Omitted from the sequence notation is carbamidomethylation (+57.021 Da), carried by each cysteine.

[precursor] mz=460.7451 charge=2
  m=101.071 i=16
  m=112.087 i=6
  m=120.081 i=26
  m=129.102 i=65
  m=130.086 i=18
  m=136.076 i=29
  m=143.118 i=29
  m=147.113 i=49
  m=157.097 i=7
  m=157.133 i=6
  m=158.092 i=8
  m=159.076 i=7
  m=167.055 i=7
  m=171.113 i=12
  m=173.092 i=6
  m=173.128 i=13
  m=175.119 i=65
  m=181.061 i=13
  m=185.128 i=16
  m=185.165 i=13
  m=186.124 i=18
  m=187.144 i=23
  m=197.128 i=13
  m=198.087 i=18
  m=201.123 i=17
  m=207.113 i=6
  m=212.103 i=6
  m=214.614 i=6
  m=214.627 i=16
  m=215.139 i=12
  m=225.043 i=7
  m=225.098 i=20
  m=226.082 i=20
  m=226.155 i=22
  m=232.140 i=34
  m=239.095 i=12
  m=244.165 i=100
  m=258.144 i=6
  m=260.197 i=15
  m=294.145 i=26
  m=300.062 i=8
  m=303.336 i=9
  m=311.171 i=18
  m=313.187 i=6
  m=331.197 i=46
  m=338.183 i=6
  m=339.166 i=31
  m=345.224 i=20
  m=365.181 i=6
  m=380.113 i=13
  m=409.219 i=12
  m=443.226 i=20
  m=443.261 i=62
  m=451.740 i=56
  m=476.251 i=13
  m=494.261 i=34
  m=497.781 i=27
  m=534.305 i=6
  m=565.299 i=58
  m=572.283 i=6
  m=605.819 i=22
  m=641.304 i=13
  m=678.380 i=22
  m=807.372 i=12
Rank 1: QNLAYSPK
Certainty: confident, 99%
Lower-ranked matches: -
Modifications: none; Elemental formula: C41H65N11O13; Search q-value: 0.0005; Measured neutral mass: 919.476 Da
Fragment matches:
  m=101.071 i=16 a1+
  m=112.087 i=6 unknown
  m=120.081 i=26 unknown
  m=129.102 i=65 y1-H2O+
  m=130.086 i=18 y1-NH3+
  m=136.076 i=29 immonium Y
  m=143.118 i=29 unknown
  m=147.113 i=49 y1+
  m=157.097 i=7 unknown
  m=157.133 i=6 int. LA-CO
  m=158.092 i=8 unknown
  m=159.076 i=7 unknown
  m=167.055 i=7 unknown
  m=171.113 i=12 unknown
  m=173.092 i=6 unknown
  m=173.128 i=13 unknown
  m=175.119 i=65 unknown
  m=181.061 i=13 unknown
  m=185.128 i=16 int. LA
  m=185.165 i=13 unknown
  m=186.124 i=18 unknown
  m=187.144 i=23 unknown
  m=197.128 i=13 unknown
  m=198.087 i=18 unknown
  m=201.123 i=17 unknown
  m=207.113 i=6 unknown
  m=212.103 i=6 unknown
  m=214.614 i=6 unknown
  m=214.627 i=16 unknown
  m=215.139 i=12 unknown
  m=225.043 i=7 unknown
  m=225.098 i=20 b2-H2O+
  m=226.082 i=20 b2-NH3+
  m=226.155 i=22 y2-H2O+
  m=232.140 i=34 unknown
  m=239.095 i=12 unknown
  m=244.165 i=100 y2+
  m=258.144 i=6 unknown
  m=260.197 i=15 unknown
  m=294.145 i=26 unknown
  m=300.062 i=8 unknown
  m=303.336 i=9 unknown
  m=311.171 i=18 unknown
  m=313.187 i=6 y3-H2O+
  m=331.197 i=46 y3+
  m=338.183 i=6 b3-H2O+
  m=339.166 i=31 b3-NH3+
  m=345.224 i=20 unknown
  m=365.181 i=6 unknown
  m=380.113 i=13 unknown
  m=409.219 i=12 b4-H2O+
  m=443.226 i=20 unknown
  m=443.261 i=62 unknown
  m=451.740 i=56 p-H2O++
  m=476.251 i=13 y4-H2O+
  m=494.261 i=34 y4+
  m=497.781 i=27 unknown
  m=534.305 i=6 unknown
  m=565.299 i=58 y5+
  m=572.283 i=6 b5-H2O+
  m=605.819 i=22 unknown
  m=641.304 i=13 unknown
  m=678.380 i=22 y6+
  m=807.372 i=12 unknown

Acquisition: Proteins were proteolysed with trypsin. Which instrument? Q Exactive HF.